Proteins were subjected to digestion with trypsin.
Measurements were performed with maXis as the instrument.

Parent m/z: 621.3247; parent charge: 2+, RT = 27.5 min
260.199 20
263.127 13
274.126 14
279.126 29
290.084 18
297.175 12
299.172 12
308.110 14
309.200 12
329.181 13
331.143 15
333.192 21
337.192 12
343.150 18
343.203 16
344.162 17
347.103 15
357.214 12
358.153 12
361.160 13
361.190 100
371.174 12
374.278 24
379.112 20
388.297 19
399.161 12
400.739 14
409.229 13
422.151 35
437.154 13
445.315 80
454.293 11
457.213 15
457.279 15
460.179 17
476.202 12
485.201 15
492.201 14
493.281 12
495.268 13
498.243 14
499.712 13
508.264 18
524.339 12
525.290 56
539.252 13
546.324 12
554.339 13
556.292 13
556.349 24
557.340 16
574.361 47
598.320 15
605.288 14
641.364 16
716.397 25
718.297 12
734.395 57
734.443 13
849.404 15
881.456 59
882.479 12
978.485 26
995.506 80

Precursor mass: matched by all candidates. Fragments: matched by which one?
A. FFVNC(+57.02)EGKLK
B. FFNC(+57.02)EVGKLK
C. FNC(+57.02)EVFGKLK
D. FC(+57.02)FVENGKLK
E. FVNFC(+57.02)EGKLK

Selected: E, FVNFC(+57.02)EGKLK. Compare the matched b and y ions: 6 for A, 3 for B, 4 for C, 4 for D and 9 for E.

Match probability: 99%
Peak identities:
- 260.199: y2
- 290.084: internal-C(+57.02)E
- 308.110: internal-FC(+57.02)
- 333.192: a3
- 344.162: b3-NH3
- 347.103: internal-C(+57.02)EG
- 361.190: b3
- 388.297: y3
- 422.151: internal-NFC(+57.02)
- 437.154: internal-FC(+57.02)E
- 445.315: y4
- 508.264: b4
- 556.349: y5-H2O
- 557.340: y5-NH3
- 574.361: y5
- 734.395: y6
- 881.456: y7
- 978.485: y8-NH3
- 995.506: y8